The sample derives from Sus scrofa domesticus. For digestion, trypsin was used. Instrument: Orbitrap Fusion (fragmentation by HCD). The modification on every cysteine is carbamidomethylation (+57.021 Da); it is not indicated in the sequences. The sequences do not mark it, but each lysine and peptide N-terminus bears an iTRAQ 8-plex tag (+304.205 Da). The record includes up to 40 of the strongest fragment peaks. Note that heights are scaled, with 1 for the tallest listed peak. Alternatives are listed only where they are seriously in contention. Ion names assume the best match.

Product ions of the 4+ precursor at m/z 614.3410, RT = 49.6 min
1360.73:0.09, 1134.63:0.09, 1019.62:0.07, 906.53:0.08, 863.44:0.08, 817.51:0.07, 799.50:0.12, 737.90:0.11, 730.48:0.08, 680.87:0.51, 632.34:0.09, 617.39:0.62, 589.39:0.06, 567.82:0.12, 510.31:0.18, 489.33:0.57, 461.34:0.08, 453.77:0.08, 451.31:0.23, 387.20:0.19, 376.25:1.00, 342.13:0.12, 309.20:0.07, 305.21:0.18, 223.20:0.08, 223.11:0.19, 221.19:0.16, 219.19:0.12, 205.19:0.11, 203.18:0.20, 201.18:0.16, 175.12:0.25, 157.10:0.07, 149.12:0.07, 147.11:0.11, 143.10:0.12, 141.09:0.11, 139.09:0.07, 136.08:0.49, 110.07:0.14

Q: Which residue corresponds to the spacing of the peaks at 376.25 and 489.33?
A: A residue mass of 113.08, that of leucine or isoleucine (L/I), matches the observed gap of 113.08.

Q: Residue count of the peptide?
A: It contains 16 residues.

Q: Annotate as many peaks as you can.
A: y1+ +R = 175.12, y3+ +PD = 387.20, y5+ +SK = 906.53, y5++ = 453.77, y6+ +L = 1019.62, y6++ = 510.31, y7+ +D = 1134.63, y7++ = 567.82, y8++ +E = 632.34, y9+ +P = 1360.73, y9++ = 680.87, y10++ +N = 737.90, b1+ +A = 376.25, b2+ +I = 489.33, b3+ +Q = 617.39, b4+ +I = 730.48, b5+ +S = 817.51, b5-H2O+ = 799.50, a2+ = 461.34, a3+ = 589.39, PED internal = 342.13, imm(Y) = 136.08

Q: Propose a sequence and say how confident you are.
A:
1. AIQISYNPEDLSKPDR | confident, 99%

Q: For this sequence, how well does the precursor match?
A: Theory gives m/z 614.3417; the error is then -1.1 ppm.

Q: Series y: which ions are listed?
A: y1, y3, y5, y6, y7, y8, y9 and y10.

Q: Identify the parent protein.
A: Fibrinogen gamma chain (FGG, A0A8D1JIK3), residues 90 to 105; the same sequence is also encoded elsewhere (other genes: 2).

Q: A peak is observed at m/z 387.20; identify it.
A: At m/z 387.20: y3+, corresponding to the last 3 residues (PDR), charge 1+.